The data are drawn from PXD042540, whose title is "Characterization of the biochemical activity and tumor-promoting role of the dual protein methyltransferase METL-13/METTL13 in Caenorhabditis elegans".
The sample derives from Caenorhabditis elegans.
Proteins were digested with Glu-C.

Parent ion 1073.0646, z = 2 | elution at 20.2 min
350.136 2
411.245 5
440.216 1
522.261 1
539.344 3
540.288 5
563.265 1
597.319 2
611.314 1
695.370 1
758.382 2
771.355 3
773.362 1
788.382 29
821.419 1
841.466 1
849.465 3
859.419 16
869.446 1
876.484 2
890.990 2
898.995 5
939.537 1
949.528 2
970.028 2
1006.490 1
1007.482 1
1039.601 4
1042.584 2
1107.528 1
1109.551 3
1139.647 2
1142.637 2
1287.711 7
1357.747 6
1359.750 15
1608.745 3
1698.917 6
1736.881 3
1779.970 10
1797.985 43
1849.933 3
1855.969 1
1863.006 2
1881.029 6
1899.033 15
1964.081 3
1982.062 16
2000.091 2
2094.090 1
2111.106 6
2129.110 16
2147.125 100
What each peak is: y(5)+ = 563.265 | y(7)+ +PQ = 788.382 | y(8)+ +A = 859.419 | y(9)+ +F = 1006.490 | y(10)+ +T = 1107.528 | b(9)+ = 939.537 | b(11)+ +VT = 1139.647 | b(13)+ +FA = 1357.747 | y(7)-NH3+ = 771.355
Proposed sequence: [+42.0106]-TGIIKPGMVVTFAPQNVTTE
ID confidence: 30%